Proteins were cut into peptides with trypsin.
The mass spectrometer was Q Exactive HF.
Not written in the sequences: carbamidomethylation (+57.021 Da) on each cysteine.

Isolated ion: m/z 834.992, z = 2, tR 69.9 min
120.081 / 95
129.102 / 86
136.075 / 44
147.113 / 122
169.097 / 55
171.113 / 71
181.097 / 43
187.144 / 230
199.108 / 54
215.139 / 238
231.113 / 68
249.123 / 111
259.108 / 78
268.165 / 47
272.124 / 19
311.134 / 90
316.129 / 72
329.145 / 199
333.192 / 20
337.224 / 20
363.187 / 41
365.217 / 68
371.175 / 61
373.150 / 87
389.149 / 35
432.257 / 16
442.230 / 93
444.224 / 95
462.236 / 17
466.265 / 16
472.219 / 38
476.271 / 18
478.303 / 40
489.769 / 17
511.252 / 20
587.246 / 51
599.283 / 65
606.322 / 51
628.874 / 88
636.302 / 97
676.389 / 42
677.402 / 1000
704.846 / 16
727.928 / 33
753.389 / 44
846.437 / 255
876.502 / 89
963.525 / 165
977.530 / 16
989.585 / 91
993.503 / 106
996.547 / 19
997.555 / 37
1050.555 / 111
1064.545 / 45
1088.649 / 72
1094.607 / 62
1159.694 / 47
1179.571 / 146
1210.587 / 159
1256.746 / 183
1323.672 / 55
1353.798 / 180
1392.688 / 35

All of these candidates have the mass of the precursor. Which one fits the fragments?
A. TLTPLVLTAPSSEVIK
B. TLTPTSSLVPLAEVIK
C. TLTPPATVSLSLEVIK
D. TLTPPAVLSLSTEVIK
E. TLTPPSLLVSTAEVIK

(D)
Match counts for b and y ions: 8 for A, 8 for B, 9 for C, 12 for D and 8 for E.

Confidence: firm, 99%
Fragment annotation:
129.102: y1-H2O
147.113: y1
169.097: internal PA
171.113: internal AV
181.097: internal TP-H2O
187.144: a2
199.108: internal TP
215.139: b2
268.165: internal PAV
365.217: internal PPAV
478.303: internal PPAVL
628.874: y12 2+
676.389: y6
677.402: y13 2+
727.928: y14 2+
876.502: y8
989.585: y9
1088.649: y10
1159.694: y11
1256.746: y12
1353.798: y13